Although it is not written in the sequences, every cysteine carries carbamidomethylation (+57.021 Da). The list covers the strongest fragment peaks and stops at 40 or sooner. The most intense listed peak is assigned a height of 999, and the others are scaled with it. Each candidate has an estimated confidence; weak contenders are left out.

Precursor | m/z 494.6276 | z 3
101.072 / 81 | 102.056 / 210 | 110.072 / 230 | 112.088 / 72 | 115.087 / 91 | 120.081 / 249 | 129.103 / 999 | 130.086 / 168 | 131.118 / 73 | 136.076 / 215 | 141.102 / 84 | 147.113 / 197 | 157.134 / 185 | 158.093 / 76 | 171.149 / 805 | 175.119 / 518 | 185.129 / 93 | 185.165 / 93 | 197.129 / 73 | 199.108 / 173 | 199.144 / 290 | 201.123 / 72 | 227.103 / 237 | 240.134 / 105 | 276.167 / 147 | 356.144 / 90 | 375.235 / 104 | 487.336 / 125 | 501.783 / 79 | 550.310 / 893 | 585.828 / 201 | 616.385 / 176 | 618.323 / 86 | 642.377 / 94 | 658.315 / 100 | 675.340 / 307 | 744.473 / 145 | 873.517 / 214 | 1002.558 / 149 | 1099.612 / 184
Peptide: VVLAPEEKEALRK - 0.60; or VVLAPEEKEALKR - 0.30
The fragments do not clearly separate these candidates.
What each peak is under the best match:
- 147.113: y1
- 487.336: y4
- 616.385: y5
- 744.473: y6
- 873.517: y7
- 1002.558: y8
- 501.783: y8++
- 1099.612: y9
- 550.310: y9++
- 585.828: y10++
- 642.377: y11++
- 199.144: b2
- 129.103: y1-H2O
- 130.086: y1-NH3
- 171.149: a2
- 157.134: int(LA-CO)
- 185.129: int(LA)
- 199.108: int(PE-CO)
- 227.103: int(PE)
- 356.144: int(PEE)
- 102.056: Imm-E
- 112.088: Imm-R-NH3

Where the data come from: Origin (species): Homo sapiens. The sample: material: peripheral blood mononuclear cells; treatment: untreated control; extract: nuclear proteins; method: Q Exactive LC-MS/MS. The protease here was trypsin. MS/MS fragmentation: HCD.